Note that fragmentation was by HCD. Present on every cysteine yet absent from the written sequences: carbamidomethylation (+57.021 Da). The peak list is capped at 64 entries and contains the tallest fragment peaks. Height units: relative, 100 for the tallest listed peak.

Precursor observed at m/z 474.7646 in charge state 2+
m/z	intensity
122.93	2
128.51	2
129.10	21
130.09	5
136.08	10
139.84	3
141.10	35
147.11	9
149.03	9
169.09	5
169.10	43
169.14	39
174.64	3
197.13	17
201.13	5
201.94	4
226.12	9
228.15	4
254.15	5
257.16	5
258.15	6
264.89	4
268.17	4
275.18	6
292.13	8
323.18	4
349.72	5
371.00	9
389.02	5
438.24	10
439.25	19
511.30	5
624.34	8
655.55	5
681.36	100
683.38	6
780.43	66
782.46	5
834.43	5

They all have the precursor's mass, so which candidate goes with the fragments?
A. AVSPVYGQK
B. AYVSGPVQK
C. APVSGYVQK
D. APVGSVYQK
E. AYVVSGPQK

Final answer: D, APVGSVYQK. b and y ion matches: 4 for A, 3 for B, 7 for C, 9 for D and 3 for E.

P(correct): 99%
Fragment assignments:
y1-H2O 129.10
y1-NH3 130.09
imm. Y 136.08
a2 141.10
y1 147.11
b2 169.10
PV-CO internal 169.14
PV internal 197.13
PVG internal 254.15
y2-H2O 257.16
y2-NH3 258.15
b3 268.17
y2 275.18
YQ internal 292.13
y3 438.24
y8++ 439.25
b6 511.30
y5 624.34
y6 681.36
y7 780.43